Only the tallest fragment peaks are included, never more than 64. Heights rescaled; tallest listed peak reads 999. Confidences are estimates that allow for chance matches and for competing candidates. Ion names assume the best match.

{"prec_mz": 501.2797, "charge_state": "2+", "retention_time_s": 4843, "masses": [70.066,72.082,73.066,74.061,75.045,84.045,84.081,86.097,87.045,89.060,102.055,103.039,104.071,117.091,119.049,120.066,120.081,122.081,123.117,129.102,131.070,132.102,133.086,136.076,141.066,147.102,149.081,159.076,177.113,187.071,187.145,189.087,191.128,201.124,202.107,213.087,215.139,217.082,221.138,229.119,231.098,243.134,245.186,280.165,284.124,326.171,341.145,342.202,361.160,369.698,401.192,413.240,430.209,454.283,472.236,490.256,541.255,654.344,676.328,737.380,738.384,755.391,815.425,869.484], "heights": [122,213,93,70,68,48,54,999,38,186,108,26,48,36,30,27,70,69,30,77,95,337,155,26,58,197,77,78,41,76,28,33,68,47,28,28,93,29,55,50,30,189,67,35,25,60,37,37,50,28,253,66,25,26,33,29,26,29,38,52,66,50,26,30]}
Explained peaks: 132.10 [y1], 490.26 [y5], 243.13 [b2], 342.20 [b3], 413.24 [b4], 472.24 [y5-H2O], 215.14 [a2], 72.08 [imm V], 74.06 [imm T], 84.05 [imm E-H2O], 86.10 [imm L/I], 102.06 [imm E]
Putative peptide: LEVAVAGTEL
Confidence: 95%
Modifications: none; Chemical formula: C44H76N10O16; Calculated monoisotopic mass: 1000.5441 Da; Precursor error: +0.8 ppm; Share of listed intensity explained: 42%; Cleavages seen: 5 of 9; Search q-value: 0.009; Protein match: U3 small nucleolar RNA-associated protein 6 homolog (UTP6, Q9NYH9); Location: 389-398; Protein's organism: Homo sapiens; Neutral mass: 1000.545 Da; Order not shown by the fragments: L1-E2, A6-E9

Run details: The analysed material came from Homo sapiens. Recorded for this sample: strain: HMy2.C1R transfected with HLA-B*40:02; material: B lymphoblastoid cells; extract: HLA class I-bound peptides (W6/32 immunoaffinity, acid elution). Peptides analyzed as is, no protease digest. Spectra were acquired by HCD fragmentation; the instrument was Q Exactive.